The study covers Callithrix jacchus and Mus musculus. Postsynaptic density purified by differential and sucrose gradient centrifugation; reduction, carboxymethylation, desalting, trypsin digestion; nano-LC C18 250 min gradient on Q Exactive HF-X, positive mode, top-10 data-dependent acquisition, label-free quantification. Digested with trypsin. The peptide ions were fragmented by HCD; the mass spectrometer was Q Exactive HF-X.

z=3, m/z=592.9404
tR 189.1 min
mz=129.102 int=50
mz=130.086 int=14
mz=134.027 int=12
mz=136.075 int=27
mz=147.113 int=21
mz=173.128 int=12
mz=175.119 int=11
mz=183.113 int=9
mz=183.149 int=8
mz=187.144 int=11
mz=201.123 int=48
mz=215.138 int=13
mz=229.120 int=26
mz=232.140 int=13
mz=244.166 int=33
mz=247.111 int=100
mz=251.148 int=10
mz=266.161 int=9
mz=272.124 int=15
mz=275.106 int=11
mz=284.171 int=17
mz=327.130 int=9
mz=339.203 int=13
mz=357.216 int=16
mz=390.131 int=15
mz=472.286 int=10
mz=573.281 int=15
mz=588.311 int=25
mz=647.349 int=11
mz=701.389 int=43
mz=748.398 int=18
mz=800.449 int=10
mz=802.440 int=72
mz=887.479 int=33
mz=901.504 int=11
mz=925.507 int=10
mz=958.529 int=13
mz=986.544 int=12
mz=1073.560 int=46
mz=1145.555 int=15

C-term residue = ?
Lysine, K.

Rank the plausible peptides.
1. C(cm)IDLEPDNATTYVHK: confident

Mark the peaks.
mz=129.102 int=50 y1-H2O
mz=130.086 int=14 y1-NH3
mz=134.027 int=12 a1
mz=136.075 int=27 Imm-Y
mz=147.113 int=21 y1
mz=173.128 int=12 unassigned
mz=175.119 int=11 unassigned
mz=183.113 int=9 unassigned
mz=183.149 int=8 unassigned
mz=187.144 int=11 unassigned
mz=201.123 int=48 unassigned
mz=215.138 int=13 unassigned
mz=229.120 int=26 unassigned
mz=232.140 int=13 unassigned
mz=244.166 int=33 unassigned
mz=247.111 int=100 a2
mz=251.148 int=10 unassigned
mz=266.161 int=9 y2-H2O
mz=272.124 int=15 unassigned
mz=275.106 int=11 b2
mz=284.171 int=17 y2
mz=327.130 int=9 internal PDN
mz=339.203 int=13 unassigned
mz=357.216 int=16 unassigned
mz=390.131 int=15 b3
mz=472.286 int=10 unassigned
mz=573.281 int=15 y10²⁺
mz=588.311 int=25 unassigned
mz=647.349 int=11 y5
mz=701.389 int=43 unassigned
mz=748.398 int=18 y6
mz=800.449 int=10 unassigned
mz=802.440 int=72 unassigned
mz=887.479 int=33 unassigned
mz=901.504 int=11 unassigned
mz=925.507 int=10 unassigned
mz=958.529 int=13 unassigned
mz=986.544 int=12 unassigned
mz=1073.560 int=46 unassigned
mz=1145.555 int=15 y10

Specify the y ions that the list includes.
y1, y2, y5, y6 and y10.

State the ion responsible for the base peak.
The peak at m/z 247.111 is the ion a2, which here means the first 2 residues (CI), charge 1+, minus CO.